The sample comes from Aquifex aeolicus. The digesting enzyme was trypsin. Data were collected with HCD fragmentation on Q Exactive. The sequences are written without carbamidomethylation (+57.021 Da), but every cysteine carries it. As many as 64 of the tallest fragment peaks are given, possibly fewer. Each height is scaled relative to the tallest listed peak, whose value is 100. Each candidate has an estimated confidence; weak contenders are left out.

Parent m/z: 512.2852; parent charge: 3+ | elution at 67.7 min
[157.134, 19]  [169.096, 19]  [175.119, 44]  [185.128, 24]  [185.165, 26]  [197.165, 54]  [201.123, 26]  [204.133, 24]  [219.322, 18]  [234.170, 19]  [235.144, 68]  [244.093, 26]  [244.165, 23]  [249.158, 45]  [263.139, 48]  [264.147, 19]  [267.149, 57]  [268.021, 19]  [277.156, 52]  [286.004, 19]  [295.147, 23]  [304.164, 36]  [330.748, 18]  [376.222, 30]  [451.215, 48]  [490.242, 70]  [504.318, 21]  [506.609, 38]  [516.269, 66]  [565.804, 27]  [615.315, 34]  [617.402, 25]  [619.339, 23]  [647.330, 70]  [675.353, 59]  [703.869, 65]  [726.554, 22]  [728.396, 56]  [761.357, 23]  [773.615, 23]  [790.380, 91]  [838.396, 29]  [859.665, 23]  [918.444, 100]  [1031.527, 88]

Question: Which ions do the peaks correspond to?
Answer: y7 918.444, y6 790.380, y8 1031.527, y10++ 647.330, y3 490.242, int YV-CO 235.144, y8++ 516.269, y11++ 703.869, y5 675.353, int LY 277.156, int YV 263.139, y7-NH3++ 451.215, int LY-CO 249.158, y1 175.119, parent-NH3+++ 506.609, y2 304.164, int LYV 376.222, y9++ 565.804, int QD 244.093, b5 617.402, b4 504.318

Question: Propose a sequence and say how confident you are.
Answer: KLYVIQDGKWER (confidence 99%)

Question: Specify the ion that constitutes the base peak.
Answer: The signal at m/z 918.444 is annotated y7: the last 7 residues (QDGKWER), charge 1+.